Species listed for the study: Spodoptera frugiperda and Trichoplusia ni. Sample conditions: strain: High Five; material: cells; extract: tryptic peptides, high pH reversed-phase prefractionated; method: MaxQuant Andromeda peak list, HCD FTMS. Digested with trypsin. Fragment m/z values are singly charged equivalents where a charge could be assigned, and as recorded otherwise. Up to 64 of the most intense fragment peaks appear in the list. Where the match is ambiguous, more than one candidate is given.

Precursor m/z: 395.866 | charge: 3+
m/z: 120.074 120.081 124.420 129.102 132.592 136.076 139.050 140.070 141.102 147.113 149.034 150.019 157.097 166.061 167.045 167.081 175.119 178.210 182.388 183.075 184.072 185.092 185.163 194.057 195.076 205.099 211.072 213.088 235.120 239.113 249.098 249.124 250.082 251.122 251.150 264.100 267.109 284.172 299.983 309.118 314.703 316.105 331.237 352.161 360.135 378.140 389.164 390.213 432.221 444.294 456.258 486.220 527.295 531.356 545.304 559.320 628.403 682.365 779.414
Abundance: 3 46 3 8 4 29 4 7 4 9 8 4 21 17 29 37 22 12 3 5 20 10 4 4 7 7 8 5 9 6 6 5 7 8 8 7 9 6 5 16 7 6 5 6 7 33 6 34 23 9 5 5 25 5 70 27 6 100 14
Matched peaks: 175.12 y1 +R; 432.22 y3 +QE; 545.30 y4 +L; 682.37 y5 +H; 779.41 y6 +P; 390.21 y6++; 527.30 y4-H2O; 389.16 b3-H2O; 486.22 b4-H2O; 235.12 int. PH; 251.15 int. HL; 120.08 F immonium
Likeliest peptide: QMFPHLQER - 0.99
Molecular formula: C52H80N16O14S
Cleavages seen: 5 of 8
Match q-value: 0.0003
Neutral mass: 1184.576 Da
Order taken from the database: Q1-F3, Q7-E8